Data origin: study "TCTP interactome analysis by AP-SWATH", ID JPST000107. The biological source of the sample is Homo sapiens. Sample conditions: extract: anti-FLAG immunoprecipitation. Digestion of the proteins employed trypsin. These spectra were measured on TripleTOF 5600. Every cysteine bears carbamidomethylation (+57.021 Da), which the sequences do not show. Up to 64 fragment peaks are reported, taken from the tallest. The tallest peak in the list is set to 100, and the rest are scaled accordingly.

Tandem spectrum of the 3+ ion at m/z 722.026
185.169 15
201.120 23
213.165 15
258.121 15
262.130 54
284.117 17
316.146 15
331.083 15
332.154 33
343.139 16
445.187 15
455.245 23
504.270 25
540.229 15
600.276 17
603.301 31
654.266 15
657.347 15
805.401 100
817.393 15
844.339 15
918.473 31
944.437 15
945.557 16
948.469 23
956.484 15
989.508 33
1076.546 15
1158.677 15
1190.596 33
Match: LVNWSCTLNSAISDIEVDK (probable)
Mods: only the fixed ones
Elemental formula: C93H150N24O33S
Calculated mass: 2163.0518 Da
Cleavages seen: 5 of 18
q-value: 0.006
Source protein: Valine--tRNA ligase (VARS1, P26640)
Species: Homo sapiens
Observed mass: 2163.056 Da
Residues whose order the peaks leave open: L1-L8, S13-K19
What each peak is:
y7	805.401
y8	918.473
y9	989.508
y10	1076.546
y11	1190.596
y15-H2O²⁺	817.393
b8-H2O	956.484